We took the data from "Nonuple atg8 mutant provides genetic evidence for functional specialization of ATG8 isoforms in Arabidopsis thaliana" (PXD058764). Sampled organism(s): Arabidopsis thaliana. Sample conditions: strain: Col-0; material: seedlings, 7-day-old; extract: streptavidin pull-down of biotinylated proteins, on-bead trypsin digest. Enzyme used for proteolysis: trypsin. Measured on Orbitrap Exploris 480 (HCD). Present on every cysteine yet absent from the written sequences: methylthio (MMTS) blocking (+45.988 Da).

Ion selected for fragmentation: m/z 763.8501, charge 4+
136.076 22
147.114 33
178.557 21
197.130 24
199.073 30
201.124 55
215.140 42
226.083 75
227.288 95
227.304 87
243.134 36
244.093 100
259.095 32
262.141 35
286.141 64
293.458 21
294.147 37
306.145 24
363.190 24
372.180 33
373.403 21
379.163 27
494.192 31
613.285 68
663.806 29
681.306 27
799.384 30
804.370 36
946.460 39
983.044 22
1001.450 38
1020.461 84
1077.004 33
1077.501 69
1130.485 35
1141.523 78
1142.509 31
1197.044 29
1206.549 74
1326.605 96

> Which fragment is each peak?
| m/z | ion |
|---|---|
| 147.114 | y1 +K |
| 262.141 | y2 +D |
| 363.190 | y3 +T |
| 613.285 | y5 +SY |
| 799.384 | y7 +SV |
| 1001.450 | y9 +SD |
| 1130.485 | y10 +E |
| 1326.605 | y12 +PV |
| 663.806 | y12(2+) |
| 1020.461 | y18(2+) |
| 1077.004 | y19(2+) +I |
| 1141.523 | y20(2+) +E |
| 804.370 | y21(3+) +E |
| 244.093 | b2 +EN |
| 1197.044 | y21-H2O(2+) |
| 226.083 | b2-H2O |
| 197.130 | int PV |
| 215.140 | int LE-CO |
| 243.134 | int LE |
| 259.095 | int EE |
| 286.141 | int LGD |
| 372.180 | int LEE |
| 136.076 | imm. Y |
| 1077.501 | y19(2+) 13C |

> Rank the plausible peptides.
ENLGDLEEICGEHLKPVESDSVSYTDK
P(correct): 99%

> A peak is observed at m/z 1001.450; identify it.
The ion observed at m/z 1001.450 is y9. It represents the last 9 residues (SDSVSYTDK), charge 1+.